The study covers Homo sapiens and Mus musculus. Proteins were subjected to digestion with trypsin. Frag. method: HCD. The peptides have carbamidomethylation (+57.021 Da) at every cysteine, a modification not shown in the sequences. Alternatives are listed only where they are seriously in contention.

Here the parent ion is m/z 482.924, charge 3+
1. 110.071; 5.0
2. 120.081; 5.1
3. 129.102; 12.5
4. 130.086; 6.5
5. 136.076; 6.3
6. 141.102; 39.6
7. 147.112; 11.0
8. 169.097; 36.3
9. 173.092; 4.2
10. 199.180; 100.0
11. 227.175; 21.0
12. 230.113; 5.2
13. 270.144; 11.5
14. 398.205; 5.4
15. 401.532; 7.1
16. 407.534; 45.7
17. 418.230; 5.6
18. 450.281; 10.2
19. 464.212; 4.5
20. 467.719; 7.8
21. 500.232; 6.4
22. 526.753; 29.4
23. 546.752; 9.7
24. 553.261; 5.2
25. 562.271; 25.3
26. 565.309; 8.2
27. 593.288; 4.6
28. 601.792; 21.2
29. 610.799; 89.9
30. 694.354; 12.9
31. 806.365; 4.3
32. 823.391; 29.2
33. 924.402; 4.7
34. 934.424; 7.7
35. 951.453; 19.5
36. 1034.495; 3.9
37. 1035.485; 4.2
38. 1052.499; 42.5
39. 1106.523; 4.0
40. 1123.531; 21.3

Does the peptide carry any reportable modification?
Negative.

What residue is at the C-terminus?
Residue: lysine (K).

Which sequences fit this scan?
IIPATQEEDRFK
Probability correct: 0.99

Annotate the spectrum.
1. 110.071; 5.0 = n/a
2. 120.081; 5.1 = Imm-F
3. 129.102; 12.5 = y1-H2O
4. 130.086; 6.5 = y1-NH3
5. 136.076; 6.3 = n/a
6. 141.102; 39.6 = int PA-CO
7. 147.112; 11.0 = y1
8. 169.097; 36.3 = int PA
9. 173.092; 4.2 = int AT
10. 199.180; 100.0 = a2
11. 227.175; 21.0 = b2
12. 230.113; 5.2 = int TQ
13. 270.144; 11.5 = int PAT
14. 398.205; 5.4 = int PATQ
15. 401.532; 7.1 = n/a
16. 407.534; 45.7 = y10 3+
17. 418.230; 5.6 = n/a
18. 450.281; 10.2 = y3
19. 464.212; 4.5 = n/a
20. 467.719; 7.8 = y7-NH3 2+
21. 500.232; 6.4 = n/a
22. 526.753; 29.4 = y8 2+
23. 546.752; 9.7 = n/a
24. 553.261; 5.2 = y9-H2O 2+
25. 562.271; 25.3 = y9 2+
26. 565.309; 8.2 = y4
27. 593.288; 4.6 = n/a
28. 601.792; 21.2 = y10-H2O 2+
29. 610.799; 89.9 = y10 2+
30. 694.354; 12.9 = y5
31. 806.365; 4.3 = y6-NH3
32. 823.391; 29.2 = y6
33. 924.402; 4.7 = n/a
34. 934.424; 7.7 = y7-NH3
35. 951.453; 19.5 = y7
36. 1034.495; 3.9 = y8-H2O
37. 1035.485; 4.2 = n/a
38. 1052.499; 42.5 = y8
39. 1106.523; 4.0 = n/a
40. 1123.531; 21.3 = y9